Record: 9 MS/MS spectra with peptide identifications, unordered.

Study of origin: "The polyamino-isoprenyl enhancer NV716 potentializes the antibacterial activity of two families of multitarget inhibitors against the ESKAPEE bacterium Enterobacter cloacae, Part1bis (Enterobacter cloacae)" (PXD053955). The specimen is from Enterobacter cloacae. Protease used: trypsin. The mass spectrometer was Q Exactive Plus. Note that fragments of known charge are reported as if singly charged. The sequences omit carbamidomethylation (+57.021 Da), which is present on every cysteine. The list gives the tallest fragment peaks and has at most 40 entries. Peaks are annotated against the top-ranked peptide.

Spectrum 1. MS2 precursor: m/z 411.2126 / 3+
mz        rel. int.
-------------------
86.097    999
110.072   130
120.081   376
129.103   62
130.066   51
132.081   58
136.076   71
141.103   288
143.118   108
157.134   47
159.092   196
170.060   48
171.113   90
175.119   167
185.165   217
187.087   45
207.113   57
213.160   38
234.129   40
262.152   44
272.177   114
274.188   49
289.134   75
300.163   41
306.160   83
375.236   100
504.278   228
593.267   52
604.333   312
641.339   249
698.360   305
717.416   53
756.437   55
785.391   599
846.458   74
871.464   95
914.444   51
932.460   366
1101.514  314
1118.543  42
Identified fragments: 175.119: y1 +R | 262.152: y2 +S | 375.236: y3 +I | 504.278: y4 +E | 641.339: y5 +H | 698.360: y6 +G | 785.391: y7 +S | 932.460: y8 +F | 1118.543: y9 +W | 914.444: y8-H2O | 1101.514: y9-NH3 | 272.177: a2 | 86.097: imm L/I | 110.072: imm H | 120.081: imm F | 159.092: imm W
Proposed peptides:
1. IWFSGHEISR, 0.99
Precursor mass error: +1.1 ppm | Bond coverage: 9 of 9 | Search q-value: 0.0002

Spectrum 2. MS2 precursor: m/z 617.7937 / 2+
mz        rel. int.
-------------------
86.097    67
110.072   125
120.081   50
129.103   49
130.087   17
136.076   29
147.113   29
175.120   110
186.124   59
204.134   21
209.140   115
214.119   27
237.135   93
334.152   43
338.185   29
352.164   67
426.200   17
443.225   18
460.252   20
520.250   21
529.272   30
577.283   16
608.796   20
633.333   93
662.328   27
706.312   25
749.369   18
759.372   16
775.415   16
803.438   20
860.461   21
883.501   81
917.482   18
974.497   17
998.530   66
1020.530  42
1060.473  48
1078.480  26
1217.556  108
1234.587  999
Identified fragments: 175.120: y1 +R | 577.283: y4 +TWD | 706.312: y5 +E | 1078.480: y9 | 529.272: b5 | 759.372: b7 +ET | 1060.473: b9 +WD | 608.796: precursor-H2O++ | 1234.587: precursor | 86.097: imm L/I
Proposed peptides:
1. RIGSDETWDR, 0.90
Precursor mass error: -0.8 ppm | Bond coverage: 5 of 9 | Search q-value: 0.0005

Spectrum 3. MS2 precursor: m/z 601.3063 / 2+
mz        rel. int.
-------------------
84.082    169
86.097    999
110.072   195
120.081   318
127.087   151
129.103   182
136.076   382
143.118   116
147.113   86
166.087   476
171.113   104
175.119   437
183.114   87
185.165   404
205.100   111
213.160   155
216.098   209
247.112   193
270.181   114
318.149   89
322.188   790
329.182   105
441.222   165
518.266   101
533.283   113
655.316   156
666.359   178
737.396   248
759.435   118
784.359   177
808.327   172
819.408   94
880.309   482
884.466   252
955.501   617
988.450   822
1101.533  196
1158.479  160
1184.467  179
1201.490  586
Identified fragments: 175.119: y1 +R | 666.359: y6 | 737.396: y7 +A | 884.466: y8 +F | 955.501: y9 +A | 247.112: b2 +VM(ox) | 318.149: b3 +A | 183.114: b2-CH4SO | 86.097: imm L/I | 120.081: imm F
Proposed peptides:
1. VM(ox)AFASSFIGR, 0.99
Precursor mass error: +1.6 ppm | Bond coverage: 5 of 10 | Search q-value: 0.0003

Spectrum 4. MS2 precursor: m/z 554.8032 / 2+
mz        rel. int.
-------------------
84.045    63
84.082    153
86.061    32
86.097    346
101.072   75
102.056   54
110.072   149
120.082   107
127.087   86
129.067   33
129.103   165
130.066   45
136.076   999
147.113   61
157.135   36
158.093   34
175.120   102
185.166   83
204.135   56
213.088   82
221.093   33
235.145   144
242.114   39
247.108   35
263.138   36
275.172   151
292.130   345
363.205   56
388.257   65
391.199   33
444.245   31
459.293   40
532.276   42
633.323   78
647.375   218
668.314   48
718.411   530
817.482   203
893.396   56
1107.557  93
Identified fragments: 147.113: y1 +K | 204.135: y2 +G | 275.172: y3 +A | 388.257: y4 +L | 459.293: y5 +A | 647.375: y7 +ST | 718.411: y8 +A | 817.482: y9 +V | 129.067: b2 +AG | 292.130: b3 +Y | 391.199: b4 +V | 129.103: y1-H2O | 101.072: a2 | 363.205: a4 | 221.093: GY internal | 235.145: YV-CO internal | 263.138: YV internal | 84.082: imm K-NH3 | 86.097: imm L/I | 136.076: imm Y
Proposed peptides:
1. AGYVASTALAGK, 0.99
Precursor mass error: -0.5 ppm | Bond coverage: 9 of 11 | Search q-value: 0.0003

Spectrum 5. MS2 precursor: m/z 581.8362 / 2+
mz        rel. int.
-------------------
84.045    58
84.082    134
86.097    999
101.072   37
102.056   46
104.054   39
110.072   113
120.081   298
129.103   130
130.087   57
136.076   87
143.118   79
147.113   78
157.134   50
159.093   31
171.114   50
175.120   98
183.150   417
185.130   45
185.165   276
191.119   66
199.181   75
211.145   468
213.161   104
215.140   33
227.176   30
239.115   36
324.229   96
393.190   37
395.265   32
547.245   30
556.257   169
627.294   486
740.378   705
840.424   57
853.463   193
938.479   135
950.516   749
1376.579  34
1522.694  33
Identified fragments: 175.120: y1 +R | 393.190: y3 +MS | 556.257: y4 +Y | 627.294: y5 +A | 740.378: y6 +I | 853.463: y7 +L | 950.516: y8 +P | 213.161: b2 +IV | 185.165: a2 | 157.134: IA-CO internal | 183.150: PL-CO internal | 185.130: IA internal | 199.181: LI-CO internal | 211.145: PL internal | 227.176: LI internal | 324.229: PLI internal | 395.265: PLIA internal | 86.097: imm L/I | 104.054: imm M | 136.076: imm Y
Proposed peptides:
1. IVPLIAYMSR, 0.99
Precursor mass error: -0.1 ppm | Bond coverage: 7 of 9 | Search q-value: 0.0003

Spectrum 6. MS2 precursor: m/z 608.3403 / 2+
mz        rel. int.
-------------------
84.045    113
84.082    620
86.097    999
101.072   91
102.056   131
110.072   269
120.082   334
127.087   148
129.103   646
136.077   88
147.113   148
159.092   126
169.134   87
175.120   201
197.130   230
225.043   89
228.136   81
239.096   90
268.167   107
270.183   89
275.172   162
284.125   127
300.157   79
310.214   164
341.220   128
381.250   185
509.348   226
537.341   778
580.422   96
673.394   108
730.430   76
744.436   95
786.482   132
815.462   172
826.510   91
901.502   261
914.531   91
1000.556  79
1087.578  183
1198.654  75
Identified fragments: 147.113: y1 +K | 275.172: y3 +GA | 673.394: y7 | 786.482: y8 +L | 901.502: y9 +D | 1087.578: y10 +W | 129.103: y1-H2O | 84.082: imm K-NH3 | 86.097: imm L/I | 159.092: imm W
Proposed peptides:
1. KWDLGDILGAK, 0.99
Precursor mass error: +0.1 ppm | Bond coverage: 6 of 10 | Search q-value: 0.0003

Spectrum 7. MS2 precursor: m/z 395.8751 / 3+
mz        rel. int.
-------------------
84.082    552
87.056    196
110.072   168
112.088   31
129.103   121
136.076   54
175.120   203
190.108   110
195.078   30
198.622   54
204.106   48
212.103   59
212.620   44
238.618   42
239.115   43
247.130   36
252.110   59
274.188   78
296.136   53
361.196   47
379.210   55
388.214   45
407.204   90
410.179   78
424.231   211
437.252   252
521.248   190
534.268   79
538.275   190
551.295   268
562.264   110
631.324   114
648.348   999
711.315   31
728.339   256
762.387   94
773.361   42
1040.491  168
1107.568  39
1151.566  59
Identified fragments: 175.120: y1 +R | 274.188: y2 +V | 437.252: y3 +Y | 551.295: y4 +N | 648.348: y5 +P | 762.387: y6 +N | 424.231: b4 | 212.620: b4++ | 538.275: b5 +N | 534.268: y4-NH3 | 631.324: y5-NH3 | 1040.491: y9-NH3 | 407.204: b4-NH3 | 204.106: b4-NH3++ | 521.248: b5-NH3 | 212.103: NP internal | 239.115: TH internal | 252.110: HN internal | 296.136: GTH internal | 410.179: GTHN internal | 84.082: imm K-NH3 | 87.056: imm N | 110.072: imm H | 112.088: imm R-NH3 | 136.076: imm Y
Proposed peptides:
1. KGTHNPNYVR, 0.99
Precursor mass error: -1.3 ppm | Bond coverage: 6 of 9 | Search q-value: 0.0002

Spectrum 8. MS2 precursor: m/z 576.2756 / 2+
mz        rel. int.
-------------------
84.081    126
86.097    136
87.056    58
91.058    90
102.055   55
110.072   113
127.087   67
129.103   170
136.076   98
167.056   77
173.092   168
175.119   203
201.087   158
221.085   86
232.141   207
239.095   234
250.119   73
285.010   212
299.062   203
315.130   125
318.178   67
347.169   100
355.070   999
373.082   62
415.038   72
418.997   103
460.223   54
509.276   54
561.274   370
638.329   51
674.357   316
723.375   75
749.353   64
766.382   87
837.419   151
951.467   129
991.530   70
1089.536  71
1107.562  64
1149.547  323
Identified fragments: 175.119: y1 +R | 460.223: y4 +NGN | 561.274: y5 +T | 674.357: y6 +L | 837.419: y7 +Y | 951.467: y8 +N | 201.087: b2 +AE | 315.130: b3 +N | 173.092: a2 | 86.097: imm L/I | 87.056: imm N | 102.055: imm E | 136.076: imm Y
Proposed peptides:
1. AENYLTNGNR, 0.99
Precursor mass error: -0.0 ppm | Bond coverage: 6 of 9 | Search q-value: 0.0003

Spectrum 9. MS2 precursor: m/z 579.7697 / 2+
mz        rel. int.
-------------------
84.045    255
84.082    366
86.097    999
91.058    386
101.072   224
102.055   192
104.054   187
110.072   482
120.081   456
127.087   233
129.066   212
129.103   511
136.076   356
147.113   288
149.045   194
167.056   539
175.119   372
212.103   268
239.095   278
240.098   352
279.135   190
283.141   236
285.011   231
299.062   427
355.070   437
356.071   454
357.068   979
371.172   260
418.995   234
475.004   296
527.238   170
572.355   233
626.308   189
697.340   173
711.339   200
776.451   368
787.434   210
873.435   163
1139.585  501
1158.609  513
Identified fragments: 527.238: y4 | 626.308: y5 +V | 697.340: y6 +A | 240.098: b2-H2O | 102.055: a1 | 84.045: imm E-H2O | 101.072: imm Q | 110.072: imm H | 120.081: imm F
Proposed peptides:
1. EQGFAVSFHH, 0.90
Precursor mass error: -0.5 ppm | Bond coverage: 3 of 9 | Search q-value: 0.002